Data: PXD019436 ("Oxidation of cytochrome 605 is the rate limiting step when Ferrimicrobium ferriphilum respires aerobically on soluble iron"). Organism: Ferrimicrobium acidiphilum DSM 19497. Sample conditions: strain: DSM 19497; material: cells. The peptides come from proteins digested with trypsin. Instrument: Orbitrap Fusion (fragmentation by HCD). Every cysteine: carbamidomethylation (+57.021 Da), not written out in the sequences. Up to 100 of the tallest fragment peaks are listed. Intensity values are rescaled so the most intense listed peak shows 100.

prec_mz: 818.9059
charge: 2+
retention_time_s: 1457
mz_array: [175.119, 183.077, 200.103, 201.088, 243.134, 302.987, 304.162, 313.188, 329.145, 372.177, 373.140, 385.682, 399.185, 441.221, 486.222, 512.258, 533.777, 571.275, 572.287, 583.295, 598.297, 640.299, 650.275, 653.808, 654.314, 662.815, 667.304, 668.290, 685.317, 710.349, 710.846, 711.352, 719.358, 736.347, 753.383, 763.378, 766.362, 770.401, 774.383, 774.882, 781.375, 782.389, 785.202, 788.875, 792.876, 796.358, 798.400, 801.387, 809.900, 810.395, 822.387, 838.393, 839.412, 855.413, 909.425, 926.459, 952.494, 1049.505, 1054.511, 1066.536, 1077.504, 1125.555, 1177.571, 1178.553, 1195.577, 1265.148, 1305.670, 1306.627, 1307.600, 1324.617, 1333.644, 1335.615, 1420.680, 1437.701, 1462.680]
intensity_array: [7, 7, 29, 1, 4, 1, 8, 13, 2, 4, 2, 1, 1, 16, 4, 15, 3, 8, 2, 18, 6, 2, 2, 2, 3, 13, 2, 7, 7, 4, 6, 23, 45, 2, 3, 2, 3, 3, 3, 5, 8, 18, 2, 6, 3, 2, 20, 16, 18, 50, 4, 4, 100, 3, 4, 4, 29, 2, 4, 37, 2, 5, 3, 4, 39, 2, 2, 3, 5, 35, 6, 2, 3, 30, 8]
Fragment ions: 175.12 (y1 +R), 304.16 (y2 +E), 441.22 (y3 +H), 512.26 (y4 +A), 583.30 (y5 +A), 711.35 (y6 +Q), 782.39 (y7 +A), 839.41 (y8 +G), 952.49 (y9 +L), 1066.54 (y10 +N), 533.78 (y10^2), 1195.58 (y11 +E), 598.30 (y11^2), 1324.62 (y12 +E), 662.82 (y12^2), 1437.70 (y13 +L), 719.36 (y13^2), 200.10 (b2 +AQ), 313.19 (b3 +L), 571.28 (b5 +EE), 685.32 (b6 +N), 798.40 (b7 +L), 855.41 (b8 +G), 926.46 (b9 +A), 1054.51 (b10 +Q), 1125.56 (b11 +A), 1333.64 (b13 +AH), 1462.68 (b14 +E), 822.39 (y8-NH3), 1049.51 (y10-NH3), 1177.57 (y11-H2O), 1178.55 (y11-NH3), 1306.63 (y12-H2O), 1307.60 (y12-NH3), 653.81 (y12-H2O^2), 1420.68 (y13-NH3), 710.35 (y13-H2O^2), 710.85 (y13-NH3^2), 774.38 (y14-H2O^2), 774.88 (y14-NH3^2), 183.08 (b2-NH3), 667.30 (b6-H2O), 668.29 (b6-NH3), 781.38 (b7-NH3), 838.39 (b8-NH3), 909.43 (b9-NH3), 770.40 (a7), 809.90 (precursor-H2O^2), 810.40 (precursor-NH3^2), 243.13 (LE internal), 372.18 (LEE internal), 486.22 (LEEN internal), 654.31 (y12-H2O^2 M+1)
Match: AQLEENLGAQAAHER
Match confidence: 99%
PTMs: none
Elemental formula: C67H109N23O25
Calculated mass: 1635.7965 Da
Error: +0.5 ppm
Explained intensity: 92%
Bonds covered: 13 of 14
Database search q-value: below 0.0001
Species: Ferrimicrobium acidiphilum
Precursor neutral mass: 1635.797 Da
Order taken from the database: A1-Q2